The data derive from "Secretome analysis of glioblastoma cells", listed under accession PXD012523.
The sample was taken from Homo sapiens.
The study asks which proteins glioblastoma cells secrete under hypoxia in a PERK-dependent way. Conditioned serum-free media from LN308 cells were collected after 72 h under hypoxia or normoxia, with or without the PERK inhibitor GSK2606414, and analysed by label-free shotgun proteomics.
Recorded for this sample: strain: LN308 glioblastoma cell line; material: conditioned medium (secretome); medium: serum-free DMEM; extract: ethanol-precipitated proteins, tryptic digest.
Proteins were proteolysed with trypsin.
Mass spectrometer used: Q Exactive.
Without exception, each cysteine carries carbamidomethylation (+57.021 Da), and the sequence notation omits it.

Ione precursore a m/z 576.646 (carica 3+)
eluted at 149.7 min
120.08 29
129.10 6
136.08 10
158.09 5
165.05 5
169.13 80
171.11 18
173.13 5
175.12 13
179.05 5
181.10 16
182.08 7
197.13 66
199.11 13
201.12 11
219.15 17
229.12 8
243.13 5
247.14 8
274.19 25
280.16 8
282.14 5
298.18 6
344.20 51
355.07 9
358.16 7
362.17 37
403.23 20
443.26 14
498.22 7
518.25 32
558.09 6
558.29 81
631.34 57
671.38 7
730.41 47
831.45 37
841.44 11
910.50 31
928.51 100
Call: [+26.0157]-AVFVDLEPTVIDEVR
Estimated confidence: 0.90
Backbone bonds with an ion: 13 of 14 | Precursor neutral mass: 1726.916 Da
Identified fragments:
immonium F 120.08
y1-NH3 158.09
a2 169.13
internal-PT-CO 171.11
internal-TV-CO 173.13
y1 175.12
internal-PT-H2O 181.10
b2 197.13
internal-PT 199.11
internal-TV 201.12
internal-VF-CO 219.15
internal-DL 229.12
internal-LE 243.13
internal-VF 247.14
y2 274.19
internal-PTV-H2O 280.16
internal-PTV 298.18
b3 344.20
internal-DLE 358.16
internal-FVD 362.17
y3 403.23
b4 443.26
y4 518.25
b5 558.29
y5 631.34
b6 671.38
y6 730.41
y7 831.45
y8-H2O 910.50
y8 928.51